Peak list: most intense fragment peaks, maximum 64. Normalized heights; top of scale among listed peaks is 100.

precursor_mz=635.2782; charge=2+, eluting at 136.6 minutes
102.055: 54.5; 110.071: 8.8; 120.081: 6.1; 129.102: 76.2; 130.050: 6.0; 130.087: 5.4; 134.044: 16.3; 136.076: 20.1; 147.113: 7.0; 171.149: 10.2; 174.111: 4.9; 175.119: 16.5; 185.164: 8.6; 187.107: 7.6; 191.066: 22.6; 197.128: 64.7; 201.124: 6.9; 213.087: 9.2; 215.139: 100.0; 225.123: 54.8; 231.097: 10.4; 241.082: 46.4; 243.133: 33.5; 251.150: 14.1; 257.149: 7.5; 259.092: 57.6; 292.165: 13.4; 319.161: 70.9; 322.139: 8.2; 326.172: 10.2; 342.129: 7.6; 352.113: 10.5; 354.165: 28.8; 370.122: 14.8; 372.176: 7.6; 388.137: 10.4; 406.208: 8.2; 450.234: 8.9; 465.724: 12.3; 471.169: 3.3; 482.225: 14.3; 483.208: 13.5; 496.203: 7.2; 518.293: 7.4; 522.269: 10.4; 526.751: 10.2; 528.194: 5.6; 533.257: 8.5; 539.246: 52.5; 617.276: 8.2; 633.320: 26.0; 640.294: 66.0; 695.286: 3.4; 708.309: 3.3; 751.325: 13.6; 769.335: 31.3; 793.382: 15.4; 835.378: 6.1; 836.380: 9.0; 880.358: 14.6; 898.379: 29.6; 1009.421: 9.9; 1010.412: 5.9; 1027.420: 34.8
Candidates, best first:
  ELEEETGYKGD 0.99
Modified residues: none
Elemental formula: C53H80N12O24
Mass error: +0.8 ppm
Intensity explained: 66%
Bonds covered: 9 of 10
Protein: ADP-sugar pyrophosphatase (NUDT5, Q9UKK9)
Residues: 112-122
Taxon: Homo sapiens
Order not fixed by the main ion series: E1-L2
Assigned peaks: 134.04 -> y1, 191.07 -> y2, 319.16 -> y3, 482.23 -> y4, 539.25 -> y5, 640.29 -> y6, 769.34 -> y7, 898.38 -> y8, 1027.42 -> y9, 243.13 -> b2, 372.18 -> b3, 751.33 -> y7-H2O, 225.12 -> b2-H2O, 354.17 -> b3-H2O, 483.21 -> b4-H2O, 102.06 -> a1, 215.14 -> a2, 213.09 -> internal ET-H2O, 231.10 -> internal ET, 241.08 -> internal EE-H2O, 259.09 -> internal EE, 292.17 -> internal YK, 322.14 -> internal TGY, 370.12 -> internal EEE-H2O, 388.14 -> internal EEE, 406.21 -> internal GYKG, 450.23 -> internal TGYK, 136.08 -> imm. Y

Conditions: Species sampled: Homo sapiens. Sample details: extract: multidrug inhibitor bead kinase enrichment; method: 2 m monolithic silica-C18 column, Q Exactive. Dissociation method: HCD.